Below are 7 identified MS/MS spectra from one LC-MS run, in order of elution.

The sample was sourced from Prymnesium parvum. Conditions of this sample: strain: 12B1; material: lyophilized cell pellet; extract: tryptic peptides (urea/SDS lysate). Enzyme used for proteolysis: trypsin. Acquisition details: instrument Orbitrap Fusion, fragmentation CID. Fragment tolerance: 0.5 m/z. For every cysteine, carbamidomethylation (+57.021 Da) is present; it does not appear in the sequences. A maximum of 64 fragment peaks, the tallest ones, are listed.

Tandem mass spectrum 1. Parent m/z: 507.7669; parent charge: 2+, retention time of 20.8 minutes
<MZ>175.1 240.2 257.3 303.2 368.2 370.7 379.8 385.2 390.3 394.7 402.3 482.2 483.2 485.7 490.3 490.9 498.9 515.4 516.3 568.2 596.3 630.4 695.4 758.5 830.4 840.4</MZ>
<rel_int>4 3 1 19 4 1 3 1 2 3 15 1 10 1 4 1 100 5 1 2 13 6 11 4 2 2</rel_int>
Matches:
* QQQDLVQR (99%)
Matched peaks: 175.1 -> y1+, 303.2 -> y2+, 402.3 -> y3+, 515.4 -> y4+, 630.4 -> y5+, 758.5 -> y6+, 379.8 -> y6++, 840.4 -> b7+, 240.2 -> b2-NH3+, 368.2 -> b3-NH3+, 483.2 -> b4-NH3+, 596.3 -> b5-NH3+, 695.4 -> b6-NH3+, 498.9 -> parent-H2O++, 516.3 -> y4+ isotope

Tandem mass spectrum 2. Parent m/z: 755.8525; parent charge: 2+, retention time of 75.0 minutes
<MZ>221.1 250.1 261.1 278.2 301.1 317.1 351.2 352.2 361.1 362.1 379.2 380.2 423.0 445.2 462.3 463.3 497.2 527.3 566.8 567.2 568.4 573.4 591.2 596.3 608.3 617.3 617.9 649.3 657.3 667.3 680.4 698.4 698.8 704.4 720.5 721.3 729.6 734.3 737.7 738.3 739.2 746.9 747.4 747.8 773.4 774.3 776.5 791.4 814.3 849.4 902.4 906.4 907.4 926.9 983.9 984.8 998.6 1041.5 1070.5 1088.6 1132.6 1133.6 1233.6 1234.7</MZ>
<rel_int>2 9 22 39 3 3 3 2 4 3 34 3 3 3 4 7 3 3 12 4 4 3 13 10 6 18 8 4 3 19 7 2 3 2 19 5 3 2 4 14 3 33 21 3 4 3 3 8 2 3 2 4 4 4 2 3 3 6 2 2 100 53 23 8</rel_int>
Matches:
* NYTPEGEPSLFEK (99%)
Matched peaks: 720.5 -> y6+, 849.4 -> y7+, 906.4 -> y8+, 1132.6 -> y10+, 566.8 -> y10++, 1233.6 -> y11+, 617.3 -> y11++, 278.2 -> b2+, 379.2 -> b3+, 791.4 -> b7+, 1088.6 -> b10+, 261.1 -> b2-NH3+, 361.1 -> b3-H2O+, 773.4 -> b7-H2O+, 1070.5 -> b10-H2O+, 250.1 -> a2+, 351.2 -> a3+, 746.9 -> parent-H2O++, 380.2 -> b3+ isotope, 721.3 -> y6+ isotope, 1133.6 -> y10+ isotope, 1234.7 -> y11+ isotope

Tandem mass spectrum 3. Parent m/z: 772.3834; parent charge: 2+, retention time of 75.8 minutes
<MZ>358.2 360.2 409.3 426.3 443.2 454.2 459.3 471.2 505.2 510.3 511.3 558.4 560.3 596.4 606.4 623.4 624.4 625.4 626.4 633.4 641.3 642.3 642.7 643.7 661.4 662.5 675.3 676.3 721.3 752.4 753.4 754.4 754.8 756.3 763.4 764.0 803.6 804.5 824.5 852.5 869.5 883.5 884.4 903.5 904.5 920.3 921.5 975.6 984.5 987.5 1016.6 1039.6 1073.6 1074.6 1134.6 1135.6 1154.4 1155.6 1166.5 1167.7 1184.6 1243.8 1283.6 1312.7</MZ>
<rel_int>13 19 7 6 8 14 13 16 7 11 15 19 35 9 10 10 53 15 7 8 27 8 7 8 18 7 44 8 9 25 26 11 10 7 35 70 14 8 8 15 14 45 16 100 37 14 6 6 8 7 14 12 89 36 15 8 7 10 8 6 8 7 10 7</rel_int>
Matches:
* DANGLGIEVDTVQGR (99%)
Matched peaks: 360.2 -> y3+, 459.3 -> y4+, 560.3 -> y5+, 675.3 -> y6+, 903.5 -> y8+, 1016.6 -> y9+, 1073.6 -> y10+, 1243.8 -> y12+, 358.2 -> b4+, 471.2 -> b5+, 641.3 -> b7+, 869.5 -> b9+, 984.5 -> b10+, 1184.6 -> b12+, 1312.7 -> b13+, 756.3 -> y7-H2O+, 454.2 -> b5-NH3+, 510.3 -> b6-H2O+, 511.3 -> b6-NH3+, 752.4 -> b8-H2O+, 753.4 -> b8-NH3+, 852.5 -> b9-NH3+, 443.2 -> a5+, 763.4 -> parent-H2O++, 642.3 -> b7+ isotope, 676.3 -> y6+ isotope, 754.4 -> b8-NH3+ isotope, 904.5 -> y8+ isotope, 1074.6 -> y10+ isotope

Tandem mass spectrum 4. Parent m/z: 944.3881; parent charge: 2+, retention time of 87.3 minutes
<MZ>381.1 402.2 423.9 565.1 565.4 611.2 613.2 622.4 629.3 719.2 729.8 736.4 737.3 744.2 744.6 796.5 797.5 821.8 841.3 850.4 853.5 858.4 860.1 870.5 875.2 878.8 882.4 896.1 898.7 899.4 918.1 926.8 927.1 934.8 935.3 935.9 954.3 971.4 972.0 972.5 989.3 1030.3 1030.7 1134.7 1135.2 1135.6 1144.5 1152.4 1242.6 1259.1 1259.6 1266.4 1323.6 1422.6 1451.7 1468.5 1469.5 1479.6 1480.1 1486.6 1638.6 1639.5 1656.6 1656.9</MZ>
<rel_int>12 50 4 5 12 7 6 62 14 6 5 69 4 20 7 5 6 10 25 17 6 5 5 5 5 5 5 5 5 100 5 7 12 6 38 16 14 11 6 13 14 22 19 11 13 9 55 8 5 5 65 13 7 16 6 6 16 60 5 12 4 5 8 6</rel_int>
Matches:
* MGGYGYDNMYNGYGLGR (99%)
Matched peaks: 402.2 -> y4+, 565.4 -> y5+, 622.4 -> y6+, 736.4 -> y7+, 899.4 -> y8+, 1030.7 -> y9+, 1144.5 -> y10+, 1259.6 -> y11+, 1422.6 -> y12+, 1479.6 -> y13+, 821.8 -> y14++, 850.4 -> y15++, 878.8 -> y16++, 629.3 -> b6+, 744.2 -> b7+, 858.4 -> b8+, 989.3 -> b9+, 1152.4 -> b10+, 1266.4 -> b11+, 1323.6 -> b12+, 1486.6 -> b13+, 1656.6 -> b15+, 882.4 -> y8-NH3+, 1242.6 -> y11-NH3+, 611.2 -> b6-H2O+, 841.3 -> b8-NH3+, 971.4 -> b9-H2O+, 972.5 -> b9-NH3+, 1468.5 -> b13-H2O+, 1469.5 -> b13-NH3+, 1638.6 -> b15-H2O+, 381.1 -> a4+, 935.3 -> parent-H2O++, 737.3 -> y7+ isotope

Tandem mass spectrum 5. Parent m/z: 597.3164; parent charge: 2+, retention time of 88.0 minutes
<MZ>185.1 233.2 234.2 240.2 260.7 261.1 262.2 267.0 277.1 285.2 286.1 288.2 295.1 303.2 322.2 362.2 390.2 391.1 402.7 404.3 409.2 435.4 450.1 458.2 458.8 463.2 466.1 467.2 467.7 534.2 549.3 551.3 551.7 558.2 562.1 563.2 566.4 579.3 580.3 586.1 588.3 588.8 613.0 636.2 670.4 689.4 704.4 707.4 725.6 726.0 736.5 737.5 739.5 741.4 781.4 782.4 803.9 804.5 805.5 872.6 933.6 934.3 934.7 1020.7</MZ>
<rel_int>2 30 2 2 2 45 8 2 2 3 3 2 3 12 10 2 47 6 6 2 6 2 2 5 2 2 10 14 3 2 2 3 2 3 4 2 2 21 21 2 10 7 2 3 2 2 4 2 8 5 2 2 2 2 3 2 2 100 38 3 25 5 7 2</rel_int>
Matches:
* FLEPASNIFR (99%)
Matched peaks: 322.2 -> y2+, 435.4 -> y3+, 549.3 -> y4+, 707.4 -> y6+, 804.5 -> y7+, 402.7 -> y7++, 933.6 -> y8+, 467.2 -> y8++, 261.1 -> b2+, 390.2 -> b3+, 558.2 -> b5+, 872.6 -> b8+, 233.2 -> a2+, 588.3 -> parent-H2O++, 391.1 -> b3+ isotope, 805.5 -> y7+ isotope

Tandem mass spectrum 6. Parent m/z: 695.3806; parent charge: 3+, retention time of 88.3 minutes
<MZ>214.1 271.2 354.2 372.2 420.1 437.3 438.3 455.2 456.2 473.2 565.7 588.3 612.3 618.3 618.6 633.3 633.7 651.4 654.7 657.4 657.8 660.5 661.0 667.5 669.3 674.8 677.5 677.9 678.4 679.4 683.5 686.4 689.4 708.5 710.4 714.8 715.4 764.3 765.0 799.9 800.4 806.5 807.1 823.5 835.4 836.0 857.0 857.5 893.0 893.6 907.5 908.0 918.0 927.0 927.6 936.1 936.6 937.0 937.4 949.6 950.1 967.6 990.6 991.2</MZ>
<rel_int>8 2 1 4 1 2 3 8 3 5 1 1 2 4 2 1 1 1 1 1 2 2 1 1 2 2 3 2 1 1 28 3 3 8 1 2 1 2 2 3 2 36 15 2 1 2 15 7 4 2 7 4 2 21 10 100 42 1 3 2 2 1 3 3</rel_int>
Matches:
* NVGTTPVPSTHGLLSTVLYK (90%)
Matched peaks: 936.6 -> y8+, 708.5 -> y13++, 806.5 -> y15++, 857.0 -> y16++, 907.5 -> y17++, 936.1 -> y18++, 214.1 -> b2+, 372.2 -> b4+, 473.2 -> b5+, 927.0 -> y18-H2O++, 455.2 -> b5-H2O+

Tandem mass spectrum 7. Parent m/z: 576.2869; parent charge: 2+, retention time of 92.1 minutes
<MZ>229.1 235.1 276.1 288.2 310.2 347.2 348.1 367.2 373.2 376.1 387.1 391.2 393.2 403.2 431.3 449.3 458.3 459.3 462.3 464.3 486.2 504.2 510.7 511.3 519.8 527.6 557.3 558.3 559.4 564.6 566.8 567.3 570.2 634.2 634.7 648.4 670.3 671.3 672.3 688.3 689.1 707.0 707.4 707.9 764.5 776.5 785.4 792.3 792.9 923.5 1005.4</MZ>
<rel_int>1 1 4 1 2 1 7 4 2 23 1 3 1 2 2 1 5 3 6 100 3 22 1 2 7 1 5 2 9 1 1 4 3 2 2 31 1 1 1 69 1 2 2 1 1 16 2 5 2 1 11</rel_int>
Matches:
* [Acetyl]-ADFQALPGYK (99%)
Matched peaks: 367.2 -> y3+, 464.3 -> y4+, 648.4 -> y6+, 776.5 -> y7+, 462.3 -> y8++, 519.8 -> y9++, 376.1 -> b3+, 504.2 -> b4+, 688.3 -> b6+, 1005.4 -> b9+, 559.4 -> y5-H2O+, 486.2 -> b4-H2O+, 557.3 -> b5-H2O+, 348.1 -> a3+, 567.3 -> parent-H2O++